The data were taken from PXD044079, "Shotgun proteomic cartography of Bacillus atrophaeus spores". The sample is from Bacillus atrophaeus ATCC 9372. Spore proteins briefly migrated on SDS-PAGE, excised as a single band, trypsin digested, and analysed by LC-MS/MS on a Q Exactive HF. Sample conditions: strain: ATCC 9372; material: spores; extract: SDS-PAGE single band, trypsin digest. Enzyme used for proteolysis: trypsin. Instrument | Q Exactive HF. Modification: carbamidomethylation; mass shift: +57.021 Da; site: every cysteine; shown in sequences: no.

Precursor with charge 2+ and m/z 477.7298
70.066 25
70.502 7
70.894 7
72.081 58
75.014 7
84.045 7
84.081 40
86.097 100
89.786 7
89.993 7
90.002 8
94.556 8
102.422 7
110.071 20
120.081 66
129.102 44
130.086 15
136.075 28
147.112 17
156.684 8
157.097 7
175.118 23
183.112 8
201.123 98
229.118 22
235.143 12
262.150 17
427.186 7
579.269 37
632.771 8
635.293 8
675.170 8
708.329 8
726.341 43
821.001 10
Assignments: y1 +R 175.12 | y2 +S 262.15 | y5 +TSE 579.27 | y6 +F 726.34 | b2 +DL 229.12 | y6-H2O 708.33 | a2 201.12 | Imm-E-H2O 84.05 | Imm-L/I 86.10 | Imm-F 120.08
Possible identities:
  DLFTSESR | 0.98
Modifications: none; Formula: C40H63N11O16; Calculated mass: 953.4454 Da; Error: -0.4 ppm; Source protein: SIR2-like domain-containing protein (BATR1942_18100, A0ABM5M326); Protein positions: 312-319; Species: Bacillus atrophaeus; Order not fixed by the main ion series: D1-L2, T4-E6